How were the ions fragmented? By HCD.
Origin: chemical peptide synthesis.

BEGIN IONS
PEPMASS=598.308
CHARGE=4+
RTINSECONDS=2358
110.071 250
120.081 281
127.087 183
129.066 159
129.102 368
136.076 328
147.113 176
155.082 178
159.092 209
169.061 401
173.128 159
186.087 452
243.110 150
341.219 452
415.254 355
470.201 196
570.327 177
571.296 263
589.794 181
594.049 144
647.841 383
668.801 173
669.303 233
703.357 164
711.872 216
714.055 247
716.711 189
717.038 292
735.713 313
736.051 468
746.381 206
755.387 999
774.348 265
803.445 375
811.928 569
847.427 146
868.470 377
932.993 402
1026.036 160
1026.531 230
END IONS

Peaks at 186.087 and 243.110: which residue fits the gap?
Observed difference: 57.023. Matching residue: glycine (G). Residue mass: 57.021.

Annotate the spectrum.
147.113 [y1], 341.219 [y3], 570.327 [y6], 647.841 [y13 2+], 711.872 [y14 2+], 755.387 [y15 2+], 811.928 [y16 2+], 868.470 [y17 2+], 932.993 [y18 2+], 1026.036 [y19 2+], 716.711 [y20 3+], 735.713 [y21 3+], 186.087 [b2], 243.110 [b3], 129.102 [y1-H2O], 703.357 [y14-NH3 2+], 746.381 [y15-H2O 2+], 169.061 [b2-NH3], 594.049 [precursor-NH3 4+], 127.087 [internal-GP-CO], 129.066 [internal-GA], 155.082 [internal-GP], 470.201 [internal-GPWE], 110.071 [imm H], 159.092 [imm W], 736.051 [y21 3+ M+1], 1026.531 [y19 2+ M+1]

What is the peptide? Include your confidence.
GQGPWELLSQTEHTGAKAASPPK, 0.99

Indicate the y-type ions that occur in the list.
y1, y3, y6, y13, y14, y15, y16, y17, y18, y19, y20 and y21.

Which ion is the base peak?
m/z 755.387 = y15 2+; the last 15 residues (SQTEHTGAKAASPPK), charge 2+.